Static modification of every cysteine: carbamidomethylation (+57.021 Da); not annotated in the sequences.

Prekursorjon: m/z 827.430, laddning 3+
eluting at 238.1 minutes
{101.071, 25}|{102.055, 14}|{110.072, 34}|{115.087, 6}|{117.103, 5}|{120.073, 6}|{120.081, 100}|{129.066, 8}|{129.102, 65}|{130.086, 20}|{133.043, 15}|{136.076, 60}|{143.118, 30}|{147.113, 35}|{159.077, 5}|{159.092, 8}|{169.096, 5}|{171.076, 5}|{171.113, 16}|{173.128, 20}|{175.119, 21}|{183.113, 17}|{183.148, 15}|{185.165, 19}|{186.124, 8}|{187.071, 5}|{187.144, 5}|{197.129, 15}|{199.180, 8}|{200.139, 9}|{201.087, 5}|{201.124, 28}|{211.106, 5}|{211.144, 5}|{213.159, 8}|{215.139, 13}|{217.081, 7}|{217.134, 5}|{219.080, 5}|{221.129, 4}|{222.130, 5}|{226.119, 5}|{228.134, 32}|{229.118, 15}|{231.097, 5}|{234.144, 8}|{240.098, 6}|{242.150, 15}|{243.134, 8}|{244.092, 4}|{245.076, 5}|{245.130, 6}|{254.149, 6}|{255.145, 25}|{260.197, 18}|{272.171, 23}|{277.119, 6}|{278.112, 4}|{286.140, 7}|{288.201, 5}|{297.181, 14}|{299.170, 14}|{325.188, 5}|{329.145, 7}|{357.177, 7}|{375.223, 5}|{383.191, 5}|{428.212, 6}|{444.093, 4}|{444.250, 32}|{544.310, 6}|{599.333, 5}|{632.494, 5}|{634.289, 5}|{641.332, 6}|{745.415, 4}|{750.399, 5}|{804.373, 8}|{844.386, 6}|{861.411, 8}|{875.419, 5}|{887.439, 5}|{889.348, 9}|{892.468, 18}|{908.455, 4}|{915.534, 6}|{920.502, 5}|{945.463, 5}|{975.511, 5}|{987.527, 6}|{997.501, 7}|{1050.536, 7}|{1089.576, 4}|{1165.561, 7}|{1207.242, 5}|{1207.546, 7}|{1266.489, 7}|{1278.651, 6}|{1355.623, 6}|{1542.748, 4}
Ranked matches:
* VQEAVNYGLQVLDSAFEQLDIK with an M+1 precursor (prob. 0.90)
Calculated monoisotopic mass: 2478.2642 Da; Order not shown by the fragments: V1-Q2, V5-N6, L9-V11, S14-A15, E17-L19
Ions assigned: 147.11 = y1 | 260.20 = y2 | 375.22 = y3 | 745.42 = y6 | 892.47 = y7 | 1050.54 = y9 | 1165.56 = y10 | 1278.65 = y11 | 228.13 = b2 | 357.18 = b3 | 428.21 = b4 | 641.33 = b6 | 804.37 = b7 | 861.41 = b8 | 129.10 = y1-18 | 130.09 = y1-17 | 599.33 = y5-17 | 211.11 = b2-17 | 844.39 = b8-17 | 200.14 = a2 | 299.17 = int(GLQ) | 329.15 = int(QEA) | 101.07 = immonium Q | 102.06 = immonium E | 120.08 = immonium F | 136.08 = immonium Y

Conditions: The biological source of the sample is Homo sapiens. Sample conditions: strain: ZR-75-1; material: cultured breast cancer cells; health: breast carcinoma cell line; method: label-free LC-MS/MS, Q Exactive. Digestion enzyme: trypsin. The data were collected using HCD fragmentation.